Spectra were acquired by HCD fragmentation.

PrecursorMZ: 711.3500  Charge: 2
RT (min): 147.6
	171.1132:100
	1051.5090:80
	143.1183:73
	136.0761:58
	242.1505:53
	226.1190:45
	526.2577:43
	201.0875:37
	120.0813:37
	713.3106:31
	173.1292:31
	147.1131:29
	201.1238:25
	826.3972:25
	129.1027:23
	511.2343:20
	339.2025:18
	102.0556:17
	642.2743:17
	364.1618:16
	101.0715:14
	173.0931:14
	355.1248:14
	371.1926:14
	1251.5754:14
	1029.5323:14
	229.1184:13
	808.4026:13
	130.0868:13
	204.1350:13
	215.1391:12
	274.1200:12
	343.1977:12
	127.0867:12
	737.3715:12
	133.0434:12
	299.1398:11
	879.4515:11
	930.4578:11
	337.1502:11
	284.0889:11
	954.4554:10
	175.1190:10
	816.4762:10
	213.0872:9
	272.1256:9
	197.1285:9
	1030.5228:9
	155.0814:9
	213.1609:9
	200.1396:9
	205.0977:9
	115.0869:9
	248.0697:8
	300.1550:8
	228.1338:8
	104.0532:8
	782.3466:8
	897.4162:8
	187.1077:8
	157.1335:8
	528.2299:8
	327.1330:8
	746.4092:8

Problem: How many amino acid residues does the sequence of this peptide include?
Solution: Number of residues: 13.

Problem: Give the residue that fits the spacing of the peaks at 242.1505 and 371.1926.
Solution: Here the gap is 129.0421, a match for glutamate (E) with its residue mass of 129.0426.

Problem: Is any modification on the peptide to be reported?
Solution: Yes, carbamidomethylation on C11.

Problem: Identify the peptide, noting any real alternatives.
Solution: AVAEPQIAMFC(cam)GK, almost certain

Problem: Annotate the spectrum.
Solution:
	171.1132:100 [b2]
	1051.5090:80 [y9]
	143.1183:73 [a2]
	136.0761:58 [?]
	242.1505:53 [b3]
	226.1190:45 [PQ internal]
	526.2577:43 [y9++]
	201.0875:37 [AE internal]
	120.0813:37 [Imm-F]
	713.3106:31 [y6]
	173.1292:31 [?]
	147.1131:29 [y1]
	201.1238:25 [?]
	826.3972:25 [y7]
	129.1027:23 [y1-H2O]
	511.2343:20 [y4]
	339.2025:18 [PQI internal]
	102.0556:17 [Imm-E]
	642.2743:17 [y5]
	364.1618:16 [y3]
	101.0715:14 [Imm-Q]
	173.0931:14 [AE-CO internal]
	355.1248:14 [?]
	371.1926:14 [b4]
	1251.5754:14 [?]
	1029.5323:14 [?]
	229.1184:13 [?]
	808.4026:13 [?]
	130.0868:13 [y1-NH3]
	204.1350:13 [y2]
	215.1391:12 [?]
	274.1200:12 [?]
	343.1977:12 [a4]
	127.0867:12 [?]
	737.3715:12 [?]
	133.0434:12 [Imm-C(cam)]
	299.1398:11 [?]
	879.4515:11 [?]
	930.4578:11 [?]
	337.1502:11 [?]
	284.0889:11 [?]
	954.4554:10 [y8]
	175.1190:10 [?]
	816.4762:10 [?]
	213.0872:9 [?]
	272.1256:9 [?]
	197.1285:9 [?]
	1030.5228:9 [?]
	155.0814:9 [?]
	213.1609:9 [?]
	200.1396:9 [?]
	205.0977:9 [?]
	115.0869:9 [?]
	248.0697:8 [?]
	300.1550:8 [VAE internal]
	228.1338:8 [?]
	104.0532:8 [Imm-M]
	782.3466:8 [?]
	897.4162:8 [?]
	187.1077:8 [y2-NH3]
	157.1335:8 [?]
	528.2299:8 [?]
	327.1330:8 [?]
	746.4092:8 [?]